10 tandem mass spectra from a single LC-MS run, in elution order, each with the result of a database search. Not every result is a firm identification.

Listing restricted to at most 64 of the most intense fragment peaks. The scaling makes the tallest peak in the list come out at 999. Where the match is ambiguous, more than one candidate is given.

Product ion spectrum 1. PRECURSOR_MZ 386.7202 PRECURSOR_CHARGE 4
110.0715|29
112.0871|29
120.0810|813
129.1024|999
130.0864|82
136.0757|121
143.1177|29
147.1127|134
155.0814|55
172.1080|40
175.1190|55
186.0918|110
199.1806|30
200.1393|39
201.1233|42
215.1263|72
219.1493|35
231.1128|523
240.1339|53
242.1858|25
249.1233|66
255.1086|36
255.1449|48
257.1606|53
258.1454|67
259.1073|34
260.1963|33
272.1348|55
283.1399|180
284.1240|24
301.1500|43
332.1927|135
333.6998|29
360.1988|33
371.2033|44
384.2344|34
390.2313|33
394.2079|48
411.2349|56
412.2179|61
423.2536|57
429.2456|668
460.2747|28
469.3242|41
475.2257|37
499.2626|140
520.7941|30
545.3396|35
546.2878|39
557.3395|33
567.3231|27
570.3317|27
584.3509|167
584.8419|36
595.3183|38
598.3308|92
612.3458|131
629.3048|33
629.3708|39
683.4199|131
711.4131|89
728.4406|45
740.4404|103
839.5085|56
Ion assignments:
m/z 147.11: y1
m/z 332.19: y3
m/z 429.25: y4
m/z 215.13: y4++
m/z 557.34: y5
m/z 584.84: y10++
m/z 390.23: y10+++
m/z 423.25: y11+++
m/z 129.10: y1-H2O
m/z 130.09: y1-NH3
m/z 257.16: y2-H2O
m/z 258.15: y2-NH3
m/z 411.23: y4-H2O
m/z 412.22: y4-NH3
m/z 259.11: b2-H2O
m/z 629.30: b5-H2O
m/z 598.33: b10-NH3++
m/z 249.12: a2
m/z 283.14: internal PGQ
m/z 371.20: internal VDR
m/z 384.23: internal RLN
m/z 499.26: internal DRLN
m/z 112.09: imm(R-NH3)
m/z 120.08: imm(F)
Rank 1: EFVDRLNLKPGQK (confidence 99%)
Elemental formula: C69H114N20O20

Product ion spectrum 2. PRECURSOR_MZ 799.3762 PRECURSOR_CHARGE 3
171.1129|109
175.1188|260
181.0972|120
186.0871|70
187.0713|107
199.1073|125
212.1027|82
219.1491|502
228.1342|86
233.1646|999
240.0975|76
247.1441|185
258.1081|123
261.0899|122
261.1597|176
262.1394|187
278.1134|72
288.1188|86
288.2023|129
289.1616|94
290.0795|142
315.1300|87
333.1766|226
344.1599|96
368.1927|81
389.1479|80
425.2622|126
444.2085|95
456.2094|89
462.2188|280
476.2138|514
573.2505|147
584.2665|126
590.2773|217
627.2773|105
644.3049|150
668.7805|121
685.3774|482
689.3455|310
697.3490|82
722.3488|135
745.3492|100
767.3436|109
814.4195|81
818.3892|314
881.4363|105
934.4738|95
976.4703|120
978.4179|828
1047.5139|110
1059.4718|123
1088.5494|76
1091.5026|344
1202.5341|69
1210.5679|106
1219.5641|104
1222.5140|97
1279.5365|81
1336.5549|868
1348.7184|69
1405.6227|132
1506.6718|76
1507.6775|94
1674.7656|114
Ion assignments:
m/z 262.14: y2
m/z 333.18: y3
m/z 462.22: y4
m/z 590.28: y5
m/z 689.35: y6
m/z 818.39: y7
m/z 978.42: y8
m/z 1091.50: y9
m/z 1219.56: y10
m/z 1405.62: y12
m/z 1506.67: y13
m/z 1674.77: y15
m/z 247.14: b2
m/z 722.35: b6
m/z 444.21: y4-H2O
m/z 573.25: y5-NH3
m/z 1202.53: y10-NH3
m/z 219.15: a2
m/z 288.12: internal TGE
m/z 315.13: internal GEQ
m/z 389.15: internal C[Carbamidomethyl]EV
m/z 456.21: internal PATGE
m/z 476.21: internal PTYN
m/z 584.27: internal PATGEQ
m/z 644.30: internal PTYNPA
m/z 1507.68: y13 isotope
Rank 1: VFPTYNPATGEQIC[Carbamidomethyl]EVQEADK (confidence 99%)
Elemental formula: C104H158N26O37S

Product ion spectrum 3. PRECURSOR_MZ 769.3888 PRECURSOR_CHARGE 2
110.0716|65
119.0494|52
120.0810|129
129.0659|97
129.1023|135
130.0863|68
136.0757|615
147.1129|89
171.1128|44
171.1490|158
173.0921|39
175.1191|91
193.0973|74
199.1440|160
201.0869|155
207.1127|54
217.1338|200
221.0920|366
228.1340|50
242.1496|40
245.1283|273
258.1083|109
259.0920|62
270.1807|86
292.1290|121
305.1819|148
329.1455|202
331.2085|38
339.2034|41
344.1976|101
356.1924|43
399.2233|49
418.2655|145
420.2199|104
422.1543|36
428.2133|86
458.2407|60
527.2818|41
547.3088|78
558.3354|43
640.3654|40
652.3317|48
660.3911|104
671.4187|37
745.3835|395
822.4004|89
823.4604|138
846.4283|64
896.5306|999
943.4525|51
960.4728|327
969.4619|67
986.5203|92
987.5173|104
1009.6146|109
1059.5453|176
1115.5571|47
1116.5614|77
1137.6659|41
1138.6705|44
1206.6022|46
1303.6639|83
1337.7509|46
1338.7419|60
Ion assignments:
m/z 175.12: y1
m/z 420.22: y4
m/z 745.38: y7
m/z 846.43: y8
m/z 960.47: y9
m/z 1059.55: y10
m/z 1206.60: y11
m/z 1303.66: y12
m/z 652.33: y12++
m/z 943.45: y9-NH3
m/z 207.11: a2
m/z 344.20: internal PFV
m/z 458.24: internal PFVN
m/z 120.08: imm(F)
m/z 136.08: imm(Y)
Rank 1: AYPFVNTPLDSASR (confidence 99%)
Elemental formula: C69H104N18O22
Apparently also in the isolation window: VVAEQIPQLVQGVR, 2+, precursor 768.45. Ions: b2 199.14, b3 270.18, y3 331.21, b4 399.22, b5 527.28, y5 558.34, b6 640.37, y6 671.42, y8 896.53, y9 1009.61, y10 1137.67, y12 1337.75

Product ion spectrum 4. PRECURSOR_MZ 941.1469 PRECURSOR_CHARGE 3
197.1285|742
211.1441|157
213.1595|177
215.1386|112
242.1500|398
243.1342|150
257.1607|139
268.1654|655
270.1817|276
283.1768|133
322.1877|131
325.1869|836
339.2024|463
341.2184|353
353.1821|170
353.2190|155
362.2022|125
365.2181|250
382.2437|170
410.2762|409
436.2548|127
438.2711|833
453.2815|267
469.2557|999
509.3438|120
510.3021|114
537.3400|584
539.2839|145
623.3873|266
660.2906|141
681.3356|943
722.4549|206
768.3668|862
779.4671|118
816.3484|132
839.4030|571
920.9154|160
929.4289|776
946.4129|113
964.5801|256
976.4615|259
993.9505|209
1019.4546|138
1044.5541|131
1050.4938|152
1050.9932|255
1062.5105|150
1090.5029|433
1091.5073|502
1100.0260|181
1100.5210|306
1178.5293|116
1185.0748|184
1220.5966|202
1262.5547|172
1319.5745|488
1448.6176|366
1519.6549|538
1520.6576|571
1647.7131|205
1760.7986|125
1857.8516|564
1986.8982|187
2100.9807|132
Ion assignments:
m/z 322.19: y2
m/z 469.26: y3
m/z 681.34: y5
m/z 768.37: y6
m/z 839.40: y7
m/z 976.46: y8
m/z 1090.50: y9
m/z 1262.55: y11
m/z 1319.57: y12
m/z 660.29: y12++
m/z 1448.62: y13
m/z 1519.65: y14
m/z 1647.71: y15
m/z 1760.80: y16
m/z 1857.85: y17
m/z 929.43: y17++
m/z 1986.90: y18
m/z 993.95: y18++
m/z 1050.49: y19++
m/z 1100.03: y20++
m/z 1185.07: y22++
m/z 1220.60: y23++
m/z 283.18: b3
m/z 382.24: b4
m/z 453.28: b5
m/z 510.30: b6
m/z 623.39: b7
m/z 722.45: b8
m/z 964.58: b10
m/z 920.92: y17-NH3++
m/z 1091.51: y20-NH3++
m/z 365.22: b4-NH3
m/z 436.25: b5-NH3
m/z 353.22: b8-NH3++
m/z 197.13: internal PV
m/z 211.14: internal PI
m/z 213.16: internal IV
m/z 215.14: internal IE-CO
m/z 242.15: internal IQ
m/z 243.13: internal IE
m/z 268.17: internal PVA
m/z 270.18: internal GIV
m/z 325.19: internal PVAG
m/z 339.20: internal PIQ
m/z 341.22: internal VAGI
m/z 438.27: internal PVAGI
m/z 537.34: internal PVAGIV
m/z 539.28: internal PIQAE
m/z 1050.99: y19++ isotope
m/z 1100.52: y20++ isotope
m/z 1520.66: y14 isotope
Rank 1: GKPVAGIVIEPIQAEGGDNHASPDFFR (confidence 99%)
Elemental formula: C126H193N35O39

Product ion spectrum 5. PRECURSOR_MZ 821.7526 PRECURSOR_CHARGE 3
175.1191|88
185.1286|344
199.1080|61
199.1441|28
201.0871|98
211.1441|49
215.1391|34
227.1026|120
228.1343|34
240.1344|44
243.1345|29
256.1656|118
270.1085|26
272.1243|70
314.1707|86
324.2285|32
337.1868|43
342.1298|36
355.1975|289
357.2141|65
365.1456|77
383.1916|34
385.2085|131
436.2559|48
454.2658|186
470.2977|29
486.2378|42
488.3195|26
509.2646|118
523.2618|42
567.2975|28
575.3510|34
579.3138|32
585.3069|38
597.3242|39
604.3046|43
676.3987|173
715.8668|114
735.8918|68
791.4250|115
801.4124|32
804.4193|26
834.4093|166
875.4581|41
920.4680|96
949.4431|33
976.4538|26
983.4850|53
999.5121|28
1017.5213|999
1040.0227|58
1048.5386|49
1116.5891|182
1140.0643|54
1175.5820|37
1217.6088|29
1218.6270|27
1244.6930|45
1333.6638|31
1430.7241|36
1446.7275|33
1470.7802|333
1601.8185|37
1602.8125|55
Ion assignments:
m/z 175.12: y1
m/z 488.32: y4
m/z 575.35: y5
m/z 676.40: y6
m/z 791.43: y7
m/z 920.47: y8
m/z 1017.52: y9
m/z 509.26: y9++
m/z 1116.59: y10
m/z 1244.69: y11
m/z 1470.78: y13
m/z 735.89: y13++
m/z 1601.82: y14
m/z 801.41: y14++
m/z 983.49: y17++
m/z 1040.02: y18++
m/z 1140.06: y20++
m/z 1175.58: y21++
m/z 185.13: b2
m/z 256.17: b3
m/z 385.21: b4
m/z 1446.73: b13
m/z 999.51: y9-H2O
m/z 357.21: a4
m/z 199.11: internal PE-CO
m/z 201.09: internal AE
m/z 215.14: internal EL-CO
m/z 227.10: internal PE
m/z 228.13: internal LN
m/z 243.13: internal EL
m/z 272.12: internal AAE
m/z 314.17: internal AEL
m/z 337.19: internal PEK-H2O
m/z 342.13: internal PED
m/z 355.20: internal PEK
m/z 365.15: internal NSY
m/z 454.27: internal PEKV
m/z 486.24: internal MPEK
m/z 1602.81: y14 isotope
Rank 1: LAAELNSYMPEKVPEDTSSILR (confidence 99%)
Elemental formula: C107H175N27O37S

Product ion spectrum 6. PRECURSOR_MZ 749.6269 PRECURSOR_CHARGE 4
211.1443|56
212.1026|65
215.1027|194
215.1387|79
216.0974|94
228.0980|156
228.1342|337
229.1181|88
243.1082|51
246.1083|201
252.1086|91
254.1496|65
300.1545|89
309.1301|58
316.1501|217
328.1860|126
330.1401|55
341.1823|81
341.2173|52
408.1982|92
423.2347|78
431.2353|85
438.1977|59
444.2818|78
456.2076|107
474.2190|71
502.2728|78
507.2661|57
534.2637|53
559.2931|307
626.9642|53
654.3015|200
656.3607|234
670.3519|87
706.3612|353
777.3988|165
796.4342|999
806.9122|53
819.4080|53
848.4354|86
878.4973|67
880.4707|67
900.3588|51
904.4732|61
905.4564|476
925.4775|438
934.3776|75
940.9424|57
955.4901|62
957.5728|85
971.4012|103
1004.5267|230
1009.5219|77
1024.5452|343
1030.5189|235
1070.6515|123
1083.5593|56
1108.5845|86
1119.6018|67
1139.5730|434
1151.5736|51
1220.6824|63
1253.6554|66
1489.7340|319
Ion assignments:
m/z 431.24: y4
m/z 502.27: y5
m/z 559.29: y6
m/z 706.36: y7
m/z 777.40: y8
m/z 848.44: y9
m/z 905.46: y10
m/z 1004.53: y11
m/z 252.11: b2
m/z 309.13: b3
m/z 408.20: b4
m/z 507.27: b5
m/z 654.30: b6
m/z 626.96: b17+++
m/z 228.13: internal VGA
m/z 341.22: internal QLV
Rank 1: NHGVVM[Oxidation]PDANKENTINQLVGAAFGAAGQR (confidence 50%); else NHGVVM[Oxidation]PDANKENTLNQLVGAAFGAAGQR (confidence 50%)
Mass alone cannot separate the I and L versions.

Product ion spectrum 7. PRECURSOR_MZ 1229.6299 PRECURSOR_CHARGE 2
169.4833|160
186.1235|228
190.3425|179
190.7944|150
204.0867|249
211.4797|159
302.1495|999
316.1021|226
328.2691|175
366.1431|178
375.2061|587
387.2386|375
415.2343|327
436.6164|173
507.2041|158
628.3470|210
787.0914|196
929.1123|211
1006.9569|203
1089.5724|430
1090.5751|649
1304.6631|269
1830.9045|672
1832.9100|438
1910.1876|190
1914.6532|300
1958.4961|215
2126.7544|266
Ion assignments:
m/z 375.21: y3
m/z 1089.57: y10
m/z 1304.66: y12
m/z 1830.90: y17
m/z 628.35: b6
m/z 186.12: a2
m/z 302.15: internal PGF
m/z 415.23: internal PGFL
Rank 1: NVPGFLPSNDLSQPTGFLAQPMK (confidence 60%); else none of these (confidence 40%)

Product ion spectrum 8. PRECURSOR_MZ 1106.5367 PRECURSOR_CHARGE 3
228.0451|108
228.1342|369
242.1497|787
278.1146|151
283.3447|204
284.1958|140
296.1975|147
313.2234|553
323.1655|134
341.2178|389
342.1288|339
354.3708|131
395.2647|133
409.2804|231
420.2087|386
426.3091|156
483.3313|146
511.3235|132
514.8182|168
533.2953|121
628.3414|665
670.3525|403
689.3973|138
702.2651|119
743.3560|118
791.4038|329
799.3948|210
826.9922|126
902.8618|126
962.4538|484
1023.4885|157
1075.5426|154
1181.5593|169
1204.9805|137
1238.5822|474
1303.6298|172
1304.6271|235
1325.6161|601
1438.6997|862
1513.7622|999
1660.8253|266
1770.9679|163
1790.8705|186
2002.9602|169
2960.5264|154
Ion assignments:
m/z 420.21: y4
m/z 533.30: y5
m/z 670.35: y6
m/z 799.39: y7
m/z 962.45: y8
m/z 1075.54: y9
m/z 1303.63: y11
m/z 1513.76: y13
m/z 1660.83: y14
m/z 242.15: b3
m/z 341.22: b4
m/z 511.32: b6
m/z 313.22: a4
m/z 483.33: a6
m/z 228.13: internal GAV
m/z 284.20: internal AVL
m/z 342.13: internal PDE
m/z 1304.63: y11 isotope
Rank 1: LGAVLGVNYAEDNPDEFPINNIYEHLGSEK (confidence 90%)
Elemental formula: C148H221N37O50

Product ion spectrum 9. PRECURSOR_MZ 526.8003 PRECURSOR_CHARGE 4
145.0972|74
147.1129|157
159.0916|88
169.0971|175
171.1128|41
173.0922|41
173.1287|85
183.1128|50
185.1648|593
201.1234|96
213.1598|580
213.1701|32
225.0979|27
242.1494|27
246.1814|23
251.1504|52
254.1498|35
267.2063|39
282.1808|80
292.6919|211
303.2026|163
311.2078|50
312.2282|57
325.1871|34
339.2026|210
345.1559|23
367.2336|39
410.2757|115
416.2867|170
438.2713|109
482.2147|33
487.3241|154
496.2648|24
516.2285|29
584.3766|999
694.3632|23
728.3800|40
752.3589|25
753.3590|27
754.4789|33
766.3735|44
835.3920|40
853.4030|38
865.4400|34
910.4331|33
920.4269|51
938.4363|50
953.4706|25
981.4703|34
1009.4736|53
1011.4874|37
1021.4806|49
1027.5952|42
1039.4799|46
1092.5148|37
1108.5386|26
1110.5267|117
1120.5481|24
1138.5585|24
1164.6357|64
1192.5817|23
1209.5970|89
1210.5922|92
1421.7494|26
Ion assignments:
m/z 147.11: y1
m/z 246.18: y2
m/z 303.20: y3
m/z 416.29: y4
m/z 487.32: y5
m/z 584.38: y6
m/z 292.69: y6++
m/z 754.48: y8
m/z 1027.60: y10
m/z 213.16: b2
m/z 312.23: b3
m/z 728.38: b7
m/z 1164.64: b11
m/z 1421.75: b13
m/z 185.16: a2
m/z 145.10: internal TA-CO
m/z 169.10: internal PA
m/z 171.11: internal AV
m/z 173.09: internal TA
m/z 173.13: internal VT-CO
m/z 183.11: internal VT-H2O
m/z 201.12: internal VT
m/z 225.10: internal HS
m/z 242.15: internal ALG
m/z 251.15: internal LH
m/z 282.18: internal PAL
m/z 339.20: internal AVPA
m/z 345.16: internal SWA
m/z 438.27: internal PALGV
m/z 482.21: internal HSWA
m/z 159.09: imm(W)
Rank 1: VLVTAEDVLHSWAVPALGVK (confidence 99%)
Elemental formula: C98H158N24O27

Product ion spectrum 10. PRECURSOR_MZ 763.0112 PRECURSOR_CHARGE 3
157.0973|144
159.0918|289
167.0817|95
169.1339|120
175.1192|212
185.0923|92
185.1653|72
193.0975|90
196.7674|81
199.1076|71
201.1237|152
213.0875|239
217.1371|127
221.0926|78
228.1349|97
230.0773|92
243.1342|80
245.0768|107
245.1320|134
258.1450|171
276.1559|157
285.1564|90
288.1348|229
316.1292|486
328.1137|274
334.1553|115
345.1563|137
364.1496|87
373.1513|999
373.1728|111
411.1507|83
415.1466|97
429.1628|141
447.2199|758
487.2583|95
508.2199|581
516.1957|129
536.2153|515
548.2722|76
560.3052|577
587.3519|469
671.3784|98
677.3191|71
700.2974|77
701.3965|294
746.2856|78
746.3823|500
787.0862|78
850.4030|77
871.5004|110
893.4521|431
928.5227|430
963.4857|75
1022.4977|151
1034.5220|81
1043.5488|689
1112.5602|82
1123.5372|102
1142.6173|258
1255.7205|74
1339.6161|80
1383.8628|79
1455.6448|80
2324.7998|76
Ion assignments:
m/z 276.16: y2
m/z 447.22: y4
m/z 560.31: y5
m/z 746.38: y6
m/z 893.45: y7
m/z 1022.50: y8
m/z 1123.54: y9
m/z 1339.62: y11
m/z 316.13: b3
m/z 373.15: b4
m/z 536.22: b5
m/z 258.15: y2-H2O
m/z 373.17: y3-NH3
m/z 288.13: a3
m/z 345.16: a4
m/z 508.22: a5
m/z 157.10: internal SP-CO
m/z 167.08: internal SP-H2O
m/z 185.09: internal SP
m/z 193.10: internal GY-CO
m/z 201.12: internal LS
m/z 213.09: internal PD
m/z 221.09: internal GY
m/z 285.16: internal LGN
m/z 328.11: internal PDD
m/z 334.16: internal FW
m/z 415.15: internal SPDD
m/z 429.16: internal PDDT
m/z 159.09: imm(W)
Rank 1: [Gln->pyro-Glu]-QGFGYLSPDDTTEFWLGNEK (confidence 99%)
Elemental formula: C105H143N23O35

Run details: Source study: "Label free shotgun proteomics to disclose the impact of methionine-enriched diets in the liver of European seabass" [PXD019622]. The sample originates from Dicentrarchus labrax. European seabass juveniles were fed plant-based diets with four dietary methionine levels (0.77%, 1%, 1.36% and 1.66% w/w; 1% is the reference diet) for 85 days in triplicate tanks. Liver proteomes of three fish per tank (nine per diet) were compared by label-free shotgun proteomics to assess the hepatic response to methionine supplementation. The sample: material: liver; time: 85 days of feeding. Digested with trypsin. Measurements were performed with Q Exactive as the instrument.